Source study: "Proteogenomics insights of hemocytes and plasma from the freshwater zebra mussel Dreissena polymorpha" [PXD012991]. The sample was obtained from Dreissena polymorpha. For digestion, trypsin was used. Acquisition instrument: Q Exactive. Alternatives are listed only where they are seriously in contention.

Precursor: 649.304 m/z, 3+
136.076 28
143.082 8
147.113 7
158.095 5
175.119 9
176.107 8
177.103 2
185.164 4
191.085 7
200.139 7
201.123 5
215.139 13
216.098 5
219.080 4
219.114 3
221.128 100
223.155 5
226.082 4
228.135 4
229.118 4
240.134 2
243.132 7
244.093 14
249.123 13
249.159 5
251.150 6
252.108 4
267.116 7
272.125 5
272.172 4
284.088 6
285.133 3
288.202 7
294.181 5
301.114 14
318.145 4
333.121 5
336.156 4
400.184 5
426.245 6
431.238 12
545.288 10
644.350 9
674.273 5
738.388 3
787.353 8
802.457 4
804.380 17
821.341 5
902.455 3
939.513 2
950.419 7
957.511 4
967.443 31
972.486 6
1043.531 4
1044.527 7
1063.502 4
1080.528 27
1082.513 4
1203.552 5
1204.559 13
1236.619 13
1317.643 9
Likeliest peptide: TFSMNEGVIYC[Carbamidomethyl]VNHFK
Certainty: very strong
Theoretical neutral mass: 1944.8862 Da
Backbone bonds with an ion: 11 of 15
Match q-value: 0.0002
Protein: LIM zinc-binding domain-containing protein (DPMN_012012, A0A9D4N4R2)
Taxon: Dreissena polymorpha
Measured neutral mass: 1944.890 Da
Order not shown by the fragments: T1-F2, M4-E6, G7-V8
Peak labels: 221.128 = a_2; 967.443 = y_7; 136.076 = imm Y; 1080.528 = y_8; 804.380 = y_6; 244.093 = internal NE; 301.114 = internal NEG; 249.123 = b_2; 1236.619 = y_10; 431.238 = y_3; 545.288 = y_4; 644.350 = y_5; 787.353 = y_6-NH3; 147.113 = y_1; 191.085 = internal SM-CO; 950.419 = y_7-NH3; 294.181 = y_2; 400.184 = internal NEGV; 333.121 = internal SMN; 216.098 = internal NE-CO; 219.080 = internal SM; 1063.502 = y_8-NH3; 226.082 = internal NE-H2O; 252.108 = internal NH; 336.156 = b_3; 318.145 = b_3-H2O; 285.133 = internal HF
Likely also present: IEGDVIIC[Carbamidomethyl]AAYSHELPR, charge 3, m/z 648.33; its peaks: 175.119 = y_1; 243.132 = b_2; 272.172 = y_2; 738.388 = y_6; 972.486 = y_8; 1043.531 = y_9; 1203.552 = y_10